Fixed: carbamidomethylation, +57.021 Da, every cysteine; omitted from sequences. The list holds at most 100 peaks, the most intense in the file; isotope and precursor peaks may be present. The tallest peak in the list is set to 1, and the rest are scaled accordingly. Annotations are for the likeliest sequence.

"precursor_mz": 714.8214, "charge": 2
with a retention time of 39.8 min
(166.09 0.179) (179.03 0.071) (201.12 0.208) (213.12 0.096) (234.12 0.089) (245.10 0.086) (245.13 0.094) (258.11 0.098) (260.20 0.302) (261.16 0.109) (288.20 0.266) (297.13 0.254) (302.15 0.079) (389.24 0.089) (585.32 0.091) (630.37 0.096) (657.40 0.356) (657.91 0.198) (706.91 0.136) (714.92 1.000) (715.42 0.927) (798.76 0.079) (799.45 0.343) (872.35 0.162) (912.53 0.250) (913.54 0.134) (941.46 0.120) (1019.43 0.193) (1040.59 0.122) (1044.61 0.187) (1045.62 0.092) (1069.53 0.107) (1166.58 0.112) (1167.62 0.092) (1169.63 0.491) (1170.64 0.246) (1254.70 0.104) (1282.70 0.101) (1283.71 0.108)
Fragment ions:
  166.09 y1+ +F
  297.13 y2+ +M
  201.12 b2+ +VT
  872.35 b8+
  1019.43 b9+ +F
Interpretation: VTGPCNENFIMF (90%)
Intensity explained: 13%
Backbone bonds with an ion: 5 of 11
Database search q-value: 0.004
Neutral mass: 1427.628 Da

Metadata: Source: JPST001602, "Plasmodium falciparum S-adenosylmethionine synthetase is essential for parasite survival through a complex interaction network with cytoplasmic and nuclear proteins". Sample details: organism: Plasmodium falciparum; strain: NF54; extract: streptavidin pull-down of biotinylated proteins; method: nanoLC-MS/MS Orbitrap Exploris 480 DDA positive mode. Cleavage enzyme: trypsin. The technique used to fragment the peptides was HCD.